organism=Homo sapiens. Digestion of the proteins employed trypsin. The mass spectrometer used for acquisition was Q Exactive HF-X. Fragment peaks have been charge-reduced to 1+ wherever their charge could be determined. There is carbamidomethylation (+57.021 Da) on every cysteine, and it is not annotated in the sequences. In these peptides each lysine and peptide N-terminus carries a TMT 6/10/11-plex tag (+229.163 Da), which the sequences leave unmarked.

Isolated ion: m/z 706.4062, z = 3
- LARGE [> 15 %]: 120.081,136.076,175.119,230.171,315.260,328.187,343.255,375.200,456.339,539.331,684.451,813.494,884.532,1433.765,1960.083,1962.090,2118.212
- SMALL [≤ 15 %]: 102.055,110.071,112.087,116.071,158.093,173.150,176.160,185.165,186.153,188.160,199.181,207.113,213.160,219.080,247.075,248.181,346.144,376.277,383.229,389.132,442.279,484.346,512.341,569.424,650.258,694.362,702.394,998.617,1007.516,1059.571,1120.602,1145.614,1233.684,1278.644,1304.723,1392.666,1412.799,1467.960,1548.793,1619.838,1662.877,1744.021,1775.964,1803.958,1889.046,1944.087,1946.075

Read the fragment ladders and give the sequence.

Taking the precursor at m/z 706.4062 with its charge of 3+, we get a neutral mass of 2116.197 Da.

y series, read from the C-terminus, beginning at water plus a proton (19.018):
y1 175.119: +156.101 = R
y3 375.200: +200.081 = perhaps A + E (order unknown)
y5 650.258: +275.058 = perhaps C(+57.02) + D (order unknown)
y6 1007.516: +357.258 = K(+229.16)
y7 1120.602: +113.086 = L/I
y8 1233.684: +113.082 = L/I
y9 1304.723: +71.039 = A
y10 1433.765: +129.042 = E
y11 1548.793: +115.028 = D
Gap from the last y ion to MH+: 568.41 = a stretch of undetermined residues

Beginning at a proton (1.007), read the b ions from the N-terminus:
b1 343.255: +342.248 = L/I with the terminal +229.16
b2 456.339: +113.084 = L/I
b3 569.424: +113.085 = L/I
b4 684.451: +115.027 = D
b5 813.494: +129.043 = E
b6 884.532: +71.038 = A
b 1467.960: +583.428 = a stretch of undetermined residues

Sequence with mass gaps: LLLDEALLK{275.058}{200.081}R. Each L may be isoleucine.

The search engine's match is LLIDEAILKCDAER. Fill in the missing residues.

C[Carbamidomethyl]D accounts for the 275.058 gap (calc. 275.058).
AE accounts for the 200.081 gap (calc. 200.080).
Its calculated mass is 2116.197 Da, and the precursor gives 2116.197.

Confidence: 99%
Assigned peaks: 230.171 tag ion, 175.119 y1, 375.200 y3, 343.255 b1, 456.339 b2, 684.451 b4, 315.260 a1, 884.532 b6, 813.494 b5, 1433.765 y10, 1120.602 y7, 569.424 b3, 1304.723 y9, 1007.516 y6, 1233.684 y8, 102.055 E immonium, 158.093 y1-NH3, 112.087 R-NH3 immonium, 1548.793 y11, 650.258 y5, 1467.960 b9